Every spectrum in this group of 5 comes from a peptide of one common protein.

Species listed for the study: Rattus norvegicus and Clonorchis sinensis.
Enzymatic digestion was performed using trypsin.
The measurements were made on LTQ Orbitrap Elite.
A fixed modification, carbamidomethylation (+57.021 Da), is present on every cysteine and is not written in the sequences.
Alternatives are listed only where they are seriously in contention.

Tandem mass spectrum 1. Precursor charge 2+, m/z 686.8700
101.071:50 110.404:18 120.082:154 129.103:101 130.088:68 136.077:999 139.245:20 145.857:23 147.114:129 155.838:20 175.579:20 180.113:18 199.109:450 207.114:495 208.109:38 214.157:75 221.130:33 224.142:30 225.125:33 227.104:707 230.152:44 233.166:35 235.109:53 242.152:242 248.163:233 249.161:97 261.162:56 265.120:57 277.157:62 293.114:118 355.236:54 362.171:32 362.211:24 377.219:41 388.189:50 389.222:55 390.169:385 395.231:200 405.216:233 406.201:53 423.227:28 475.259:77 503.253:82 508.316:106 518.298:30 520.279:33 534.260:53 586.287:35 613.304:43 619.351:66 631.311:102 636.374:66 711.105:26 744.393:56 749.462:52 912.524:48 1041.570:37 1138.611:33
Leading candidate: AYPEYIQLFTK (confidence 99%)
Peak assignments: {"imm. Y": 136.077, "internal PE": 227.104, "a2+": 207.114, "internal PE-CO": 199.109, "internal YPE": 390.169, "internal IQ": 242.152, "internal YIQ": 405.216, "y2+": 248.163, "y3+": 395.231, "imm. F": 120.082, "y1+": 147.114, "internal EY": 293.114, "y4+": 508.316, "internal PEYIQ": 631.311, "y1-H2O+": 129.103, "internal YI-CO": 249.161, "internal PEYI": 503.253, "internal IQ-CO": 214.157, "y1-NH3+": 130.088, "y5+": 636.374, "y5-NH3+": 619.351, "internal YI": 277.157, "internal EY-CO": 265.120, "internal LF": 261.162, "internal PEYIQL": 744.393, "internal QLF": 389.222, "internal IQL": 355.236, "internal EYIQ": 534.260, "b2+": 235.109, "internal EYI": 406.201, "y6+": 749.462, "imm. Q": 101.071, "internal EYI-H2O": 388.189, "y7+": 912.524, "y2-H2O+": 230.152, "y3-H2O+": 377.219, "y8+": 1041.570, "internal LF-CO": 233.166, "y9+": 1138.611, "internal YIQL": 518.298, "internal LFT": 362.211}

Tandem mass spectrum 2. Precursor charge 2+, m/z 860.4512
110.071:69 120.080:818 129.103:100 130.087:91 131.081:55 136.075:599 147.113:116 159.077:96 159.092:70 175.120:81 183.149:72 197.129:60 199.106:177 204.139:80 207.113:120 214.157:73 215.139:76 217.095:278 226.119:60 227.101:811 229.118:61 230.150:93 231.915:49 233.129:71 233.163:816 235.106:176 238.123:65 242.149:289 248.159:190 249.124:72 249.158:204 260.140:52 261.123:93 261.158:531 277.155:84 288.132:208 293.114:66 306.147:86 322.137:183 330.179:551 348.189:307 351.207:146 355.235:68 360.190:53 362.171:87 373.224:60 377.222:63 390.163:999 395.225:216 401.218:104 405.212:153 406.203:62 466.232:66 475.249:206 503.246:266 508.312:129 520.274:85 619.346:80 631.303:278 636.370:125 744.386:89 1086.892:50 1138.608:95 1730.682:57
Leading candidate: LFSAYPEYIQLFTK (confidence 99%)
Peak assignments: {"internal YPE": 390.163, "imm. F": 120.080, "a2+": 233.163, "internal PE": 227.101, "imm. Y": 136.075, "b3-H2O+": 330.179, "b2+": 261.158, "b3+": 348.189, "internal IQ": 242.149, "internal FS-H2O": 217.095, "internal PEYIQ": 631.303, "internal PEYI": 503.246, "y3+": 395.225, "internal YI-CO": 249.158, "y2+": 248.159, "internal SAY": 322.137, "internal PE-CO": 199.106, "internal FS": 235.106, "internal YIQ": 405.212, "y4+": 508.312, "y5+": 636.370, "internal FS-CO": 207.113, "y1+": 147.113, "b4-H2O+": 401.218, "y1-H2O+": 129.103, "internal SA": 159.077, "y9+": 1138.608, "y2-H2O+": 230.150, "internal YP": 261.123, "y1-NH3+": 130.087, "internal PEYIQL": 744.386, "internal YI": 277.155, "y5-NH3+": 619.346, "internal FT": 249.124, "internal YP-CO": 233.129, "internal IQL": 355.235, "internal EY": 293.114, "y3-H2O+": 377.222, "internal SA-CO": 131.081}

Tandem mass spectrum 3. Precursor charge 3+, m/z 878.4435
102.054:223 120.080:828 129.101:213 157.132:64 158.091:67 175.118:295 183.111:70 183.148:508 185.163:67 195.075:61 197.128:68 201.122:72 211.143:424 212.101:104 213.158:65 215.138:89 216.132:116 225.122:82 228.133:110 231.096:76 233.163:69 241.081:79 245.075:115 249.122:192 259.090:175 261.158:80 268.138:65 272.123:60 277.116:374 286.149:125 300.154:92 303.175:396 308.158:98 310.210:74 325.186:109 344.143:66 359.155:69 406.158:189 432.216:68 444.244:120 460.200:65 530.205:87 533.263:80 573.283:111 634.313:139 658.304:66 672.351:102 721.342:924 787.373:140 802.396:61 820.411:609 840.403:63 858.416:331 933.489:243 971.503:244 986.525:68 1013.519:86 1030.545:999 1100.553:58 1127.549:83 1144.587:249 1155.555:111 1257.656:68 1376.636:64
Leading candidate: LSKDEVDALFEELNPLVSTTEQR (confidence 99%)
Peak assignments: {"y9+": 1030.545, "y6+": 721.342, "imm. F": 120.080, "y7+": 820.411, "internal PL-CO": 183.148, "internal PL": 211.143, "y2+": 303.175, "internal FE": 277.116, "b8+": 858.416, "y1+": 175.118, "y10+": 1144.587, "b9+": 971.503, "y8+": 933.489, "imm. E": 102.054, "internal FE-CO": 249.122, "internal FEE": 406.158, "internal EE": 259.090, "b7+": 787.373, "y5+": 634.313, "y2-NH3+": 286.149, "b4+": 444.244, "internal SK": 216.132, "internal DE": 245.075, "b5+": 573.283, "internal LN": 228.133, "internal LNP": 325.186, "internal NP": 212.101, "b6+": 672.351, "internal DAL": 300.154, "y9-NH3+": 1013.519, "y10-NH3+": 1127.549, "y4+": 533.263, "internal LF": 261.158, "internal EE-H2O": 241.081, "internal TE": 231.096, "internal PLV": 310.210, "b2+": 201.122, "b2-H2O+": 183.111, "internal TEQ": 359.155, "internal LF-CO": 233.163, "y11+": 1257.656, "y3+": 432.216, "y1-NH3+": 158.091, "internal LV-CO": 185.163, "internal DEV": 344.143, "internal SKDE": 460.200, "internal LV": 213.158, "b12+": 1376.636, "b8-H2O+": 840.403, "b14++": 802.396, "b10-H2O+": 1100.553}

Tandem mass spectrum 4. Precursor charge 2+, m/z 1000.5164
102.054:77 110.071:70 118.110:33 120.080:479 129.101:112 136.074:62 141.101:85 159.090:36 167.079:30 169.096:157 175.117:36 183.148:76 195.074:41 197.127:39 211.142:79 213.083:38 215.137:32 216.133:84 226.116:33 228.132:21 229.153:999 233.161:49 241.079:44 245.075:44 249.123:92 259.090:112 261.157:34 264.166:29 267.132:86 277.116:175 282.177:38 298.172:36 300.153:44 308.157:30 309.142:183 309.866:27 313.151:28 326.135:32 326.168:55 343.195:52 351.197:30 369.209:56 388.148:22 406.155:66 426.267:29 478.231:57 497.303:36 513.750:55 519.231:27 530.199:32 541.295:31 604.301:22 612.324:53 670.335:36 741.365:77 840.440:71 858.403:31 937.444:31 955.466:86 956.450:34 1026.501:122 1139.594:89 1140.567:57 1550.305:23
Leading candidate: APLSKDEVDALFEELNPL (confidence 99%)
Peak assignments: {"y2+": 229.153, "imm. F": 120.080, "internal FE": 277.116, "b2+": 169.096, "b10+": 1026.501, "internal EE": 259.090, "internal FE-CO": 249.123, "b11+": 1139.594, "b9+": 955.466, "a2+": 141.101, "internal SK": 216.133, "y2-H2O+": 211.142, "imm. E": 102.054, "b7+": 741.365, "b8+": 840.440, "internal FEE": 406.155, "b9++": 478.231, "b4+": 369.209, "y3-NH3+": 326.168, "b10++": 513.750, "b6+": 612.324, "y3+": 343.195, "internal LF-CO": 233.161, "internal EE-H2O": 241.079, "internal DAL": 300.153, "internal DE": 245.075, "b3+": 282.177, "internal PLS": 298.172, "internal PLSKDE": 670.335, "b5+": 497.303, "internal LF": 261.157, "internal PLSKD": 541.295, "b9-H2O+": 937.444, "b4-H2O+": 351.197, "b3-H2O+": 264.166, "internal PLSK": 426.267, "internal FEE-H2O": 388.148, "internal LN": 228.132}

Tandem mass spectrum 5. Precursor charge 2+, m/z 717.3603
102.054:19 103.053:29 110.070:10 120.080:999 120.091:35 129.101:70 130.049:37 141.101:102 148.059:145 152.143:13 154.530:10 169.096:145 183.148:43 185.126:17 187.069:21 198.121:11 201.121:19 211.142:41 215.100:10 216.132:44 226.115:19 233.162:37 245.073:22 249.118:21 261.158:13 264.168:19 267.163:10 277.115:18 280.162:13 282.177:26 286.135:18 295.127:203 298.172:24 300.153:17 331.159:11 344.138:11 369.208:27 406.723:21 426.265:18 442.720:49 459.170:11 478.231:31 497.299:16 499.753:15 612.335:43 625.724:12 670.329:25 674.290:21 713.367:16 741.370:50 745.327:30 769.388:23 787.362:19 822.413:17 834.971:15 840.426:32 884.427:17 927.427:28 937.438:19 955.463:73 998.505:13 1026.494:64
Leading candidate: APLSKDEVDALFE (confidence 99%)
Peak assignments: {"imm. F": 120.080, "y2+": 295.127, "y1+": 148.059, "b2+": 169.096, "a2+": 141.101, "b9+": 955.463, "b10+": 1026.494, "b7+": 741.370, "internal SK": 216.132, "b6+": 612.335, "internal PL-CO": 183.148, "internal PL": 211.142, "y1-H2O+": 130.049, "internal LF-CO": 233.162, "b8+": 840.426, "b9++": 478.231, "b4+": 369.208, "b3+": 282.177, "internal PLSKDE": 670.329, "internal PLS": 298.172, "internal DE": 245.073, "internal DA": 187.069, "imm. E": 102.054, "b9-H2O+": 937.438, "internal LS": 201.121, "b3-H2O+": 264.168, "internal PLSK": 426.265, "y2-H2O+": 277.115, "internal VDA": 286.135, "internal DAL": 300.153, "internal AL": 185.126, "b8-H2O+": 822.413, "b5+": 497.299, "internal PLS-H2O": 280.162, "internal LF": 261.158, "a10+": 998.505, "internal DEVD": 459.170, "internal SK-H2O": 198.121, "internal SKD": 331.159, "internal VD": 215.100}

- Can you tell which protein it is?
  Myoglobin (CSKR_112293, Q8T6J8, Clonorchis sinensis).

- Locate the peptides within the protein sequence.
  APLSKDEVDALFE (2-14), APLSKDEVDALFEELNPL (2-19), LSKDEVDALFEELNPLVSTTEQR (4-26), LFSAYPEYIQLFTK (37-50), AYPEYIQLFTK (40-50).

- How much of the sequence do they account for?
  39/150 residues (26%).